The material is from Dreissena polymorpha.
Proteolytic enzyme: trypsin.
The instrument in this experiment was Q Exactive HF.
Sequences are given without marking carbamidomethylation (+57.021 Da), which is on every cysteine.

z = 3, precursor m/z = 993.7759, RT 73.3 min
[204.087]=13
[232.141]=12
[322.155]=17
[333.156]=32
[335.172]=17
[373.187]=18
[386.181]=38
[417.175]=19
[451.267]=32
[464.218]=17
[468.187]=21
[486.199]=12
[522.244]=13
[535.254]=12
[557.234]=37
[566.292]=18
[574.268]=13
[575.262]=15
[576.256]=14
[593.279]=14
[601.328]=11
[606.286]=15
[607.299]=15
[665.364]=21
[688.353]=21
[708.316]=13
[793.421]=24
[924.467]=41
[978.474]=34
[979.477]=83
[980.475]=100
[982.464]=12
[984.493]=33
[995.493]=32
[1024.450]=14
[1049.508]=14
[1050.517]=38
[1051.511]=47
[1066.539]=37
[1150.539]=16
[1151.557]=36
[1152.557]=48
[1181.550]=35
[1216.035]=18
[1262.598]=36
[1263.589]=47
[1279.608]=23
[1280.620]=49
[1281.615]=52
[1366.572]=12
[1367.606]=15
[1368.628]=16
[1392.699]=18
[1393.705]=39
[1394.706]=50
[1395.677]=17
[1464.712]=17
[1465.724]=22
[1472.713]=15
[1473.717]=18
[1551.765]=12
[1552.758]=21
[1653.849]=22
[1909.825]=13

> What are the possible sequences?
- AQWYPTWHADQNNGEDAAMQVDYIR - firm

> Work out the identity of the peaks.
924.467 (y7) | 386.181 (b3) | 1066.539 (y9) | 1181.550 (y10) | 978.474 (y8-NH3) | 995.493 (y8) | 451.267 (y3) | 793.421 (y6) | 665.364 (y5) | 1216.035 (y21(2+)) | 566.292 (y4) | 1367.606 (y12) | 575.262 (internal-QWYP) | 593.279 (internal-PTWHA) | 1049.508 (y9-NH3) | 1909.825 (y17) | 522.244 (internal-PTWH) | 1366.572 (b11-H2O)

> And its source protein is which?
Uncharacterized protein (DPMN_006628, A0A9D4MVT4), residues 529 to 553.

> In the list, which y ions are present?
y3, y4, y5, y6, y7, y8, y9, y10, y12, y17 and y21.